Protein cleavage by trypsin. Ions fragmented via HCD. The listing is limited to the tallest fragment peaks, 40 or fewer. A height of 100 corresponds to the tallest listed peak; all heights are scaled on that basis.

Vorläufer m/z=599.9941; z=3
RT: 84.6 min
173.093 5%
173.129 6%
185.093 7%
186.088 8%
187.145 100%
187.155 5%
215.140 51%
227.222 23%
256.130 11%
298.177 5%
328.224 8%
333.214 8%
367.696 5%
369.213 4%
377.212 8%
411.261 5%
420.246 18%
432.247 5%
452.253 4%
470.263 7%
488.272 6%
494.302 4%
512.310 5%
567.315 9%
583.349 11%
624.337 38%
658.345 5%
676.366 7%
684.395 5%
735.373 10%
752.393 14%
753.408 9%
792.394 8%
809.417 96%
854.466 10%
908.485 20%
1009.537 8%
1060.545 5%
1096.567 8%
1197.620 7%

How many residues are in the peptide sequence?
18 residues.

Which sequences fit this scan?
TLLTTATSTVGQGFSSVK (secure, 99%)

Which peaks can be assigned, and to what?
* 173.093 = internal-TA
* 186.088 = internal-GQ
* 187.145 = a2
* 215.140 = b2
* 328.224 = b3
* 333.214 = y3
* 367.696 = y7-18^2
* 411.261 = b4-18
* 420.246 = y4
* 512.310 = b5-18
* 567.315 = y5
* 583.349 = b6-18
* 624.337 = y6
* 684.395 = b7-18
* 735.373 = y7-17
* 752.393 = y7
* 792.394 = y8-17
* 809.417 = y8
* 908.485 = y9
* 1009.537 = y10
* 1096.567 = y11
* 1197.620 = y12

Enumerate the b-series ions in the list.
b2 and b3.